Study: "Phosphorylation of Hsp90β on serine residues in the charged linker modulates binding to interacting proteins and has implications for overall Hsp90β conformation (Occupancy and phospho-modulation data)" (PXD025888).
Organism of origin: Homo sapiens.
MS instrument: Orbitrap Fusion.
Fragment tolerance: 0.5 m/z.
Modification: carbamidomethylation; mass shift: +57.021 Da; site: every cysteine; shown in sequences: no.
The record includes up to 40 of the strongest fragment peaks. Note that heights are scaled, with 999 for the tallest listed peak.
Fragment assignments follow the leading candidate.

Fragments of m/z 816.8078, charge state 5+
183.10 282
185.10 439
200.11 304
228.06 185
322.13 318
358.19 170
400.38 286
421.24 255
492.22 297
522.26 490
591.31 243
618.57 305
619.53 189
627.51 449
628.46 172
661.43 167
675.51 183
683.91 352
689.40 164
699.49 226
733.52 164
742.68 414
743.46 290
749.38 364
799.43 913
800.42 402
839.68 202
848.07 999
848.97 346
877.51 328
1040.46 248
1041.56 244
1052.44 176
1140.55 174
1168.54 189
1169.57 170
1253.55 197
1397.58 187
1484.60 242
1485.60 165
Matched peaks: 185.10 y1; 322.13 y2; 421.24 y3; 522.26 y4; 749.38 y6; 877.51 y7; 1040.46 y8; 1168.54 y9; 1397.58 y12; 699.49 y12(2+); 1484.60 y13; 742.68 y13(2+); 799.43 y14(2+); 848.07 y15(2+); 228.06 b2; 689.40 b6; 1253.55 b11; 627.51 b11(2+); 683.91 b12(2+); 733.52 b13(2+); 1140.55 y21-H2O(2+); 358.19 b3-NH3; 1052.44 b9-NH3; 200.11 a2; 1169.57 y9+i; 1485.60 y13+i
Call: QVFAENK(+8.01)DEIALVLFGTDGTDNPLSGGDQYQNITVHR(+10.01), very strong
Mods: a heavy SILAC label on K7 and a heavy SILAC label on R37
Calculated mass: 4078.9991 Da
Precursor mass error: +0.9 ppm
From protein: X-ray repair cross-complementing protein 5 (XRCC5, P13010)
Position in protein: 45-81
Protein's organism: Homo sapiens
Measured neutral mass: 4079.003 Da
Order not fixed by the main ion series: Q1-V2, F3-N6, K7-A11, L14-N22, G26-D28, N32-I33